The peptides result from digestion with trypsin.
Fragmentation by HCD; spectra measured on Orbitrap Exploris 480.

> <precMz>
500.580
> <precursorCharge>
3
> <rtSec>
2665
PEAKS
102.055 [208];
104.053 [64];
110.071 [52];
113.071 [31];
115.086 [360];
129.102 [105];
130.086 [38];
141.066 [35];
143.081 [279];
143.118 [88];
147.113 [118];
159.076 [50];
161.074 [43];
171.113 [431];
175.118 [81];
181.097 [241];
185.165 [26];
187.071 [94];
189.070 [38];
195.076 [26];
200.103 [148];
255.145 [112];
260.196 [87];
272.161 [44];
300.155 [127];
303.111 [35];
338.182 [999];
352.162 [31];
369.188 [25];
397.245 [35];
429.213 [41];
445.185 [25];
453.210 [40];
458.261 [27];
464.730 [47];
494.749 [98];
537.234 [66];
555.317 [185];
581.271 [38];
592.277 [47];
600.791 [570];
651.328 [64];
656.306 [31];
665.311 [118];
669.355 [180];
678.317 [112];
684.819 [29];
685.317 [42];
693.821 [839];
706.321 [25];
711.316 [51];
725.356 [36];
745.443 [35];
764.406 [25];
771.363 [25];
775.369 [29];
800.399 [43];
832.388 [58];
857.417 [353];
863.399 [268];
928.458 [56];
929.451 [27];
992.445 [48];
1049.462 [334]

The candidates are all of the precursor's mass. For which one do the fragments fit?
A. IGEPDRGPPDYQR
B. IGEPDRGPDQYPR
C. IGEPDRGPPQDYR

C (IGEPDRGPPQDYR). Matched b and y ions stand at 12 for A, 11 for B and 14 for C.

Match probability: 99%
Ions assigned: 175.118: y1+, 338.182: y2+, 453.210: y3+, 581.271: y4+, 678.317: y5+, 775.369: y6+, 832.388: y7+, 494.749: y8++, 600.791: y10++, 665.311: y11++, 693.821: y12++, 171.113: b2+, 300.155: b3+, 725.356: b7+, 592.277: y10-NH3++, 656.306: y11-H2O++, 684.819: y12-H2O++, 143.118: a2+, 272.161: a3+, 159.076: internal GE-CO, 187.071: internal GE, 369.188: internal PDR, 102.055: immonium E, 685.317: y12-H2O++ M+1